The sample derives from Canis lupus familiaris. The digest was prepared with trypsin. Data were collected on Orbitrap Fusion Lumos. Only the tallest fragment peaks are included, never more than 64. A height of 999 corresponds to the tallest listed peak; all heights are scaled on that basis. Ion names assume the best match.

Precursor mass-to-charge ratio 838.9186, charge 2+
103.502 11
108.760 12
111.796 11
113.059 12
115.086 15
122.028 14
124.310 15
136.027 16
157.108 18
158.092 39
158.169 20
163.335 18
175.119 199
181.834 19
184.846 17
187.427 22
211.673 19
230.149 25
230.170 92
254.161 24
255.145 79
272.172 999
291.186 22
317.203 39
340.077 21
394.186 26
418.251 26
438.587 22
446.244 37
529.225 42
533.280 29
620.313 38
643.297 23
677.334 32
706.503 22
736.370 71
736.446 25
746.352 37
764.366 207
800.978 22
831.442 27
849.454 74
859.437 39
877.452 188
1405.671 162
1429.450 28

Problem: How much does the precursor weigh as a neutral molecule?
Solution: The expression (m/z − 1.00728) × 2 evaluates to 1675.823 Da.

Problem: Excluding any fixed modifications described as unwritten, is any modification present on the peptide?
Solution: Yes, the peptide is modified: a TMT 6/10/11-plex tag on the N-terminus.

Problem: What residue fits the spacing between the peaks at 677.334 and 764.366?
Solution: Observed 87.032, residue mass 87.032, matched to serine (S).

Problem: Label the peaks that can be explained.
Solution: 175.119 = y1; 272.172 = y2; 317.203 = b1; 446.244 = b2; 533.280 = b3; 620.313 = b4; 677.334 = b5; 764.366 = b6; 877.452 = b7; 1405.671 = b12; 157.108 = y1-H2O; 158.092 = y1-NH3; 254.161 = y2-H2O; 255.145 = y2-NH3; 746.352 = b6-H2O; 859.437 = b7-H2O; 418.251 = a2; 736.370 = a6; 849.454 = a7; 529.225 = internal-PNTTD; 230.170 = whole tag

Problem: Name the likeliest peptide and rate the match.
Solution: (tmt)-SESSGSLPNTTDPR (99%)

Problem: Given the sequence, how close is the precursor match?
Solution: The m/z calculates to 838.9181, so the error is +0.6 ppm.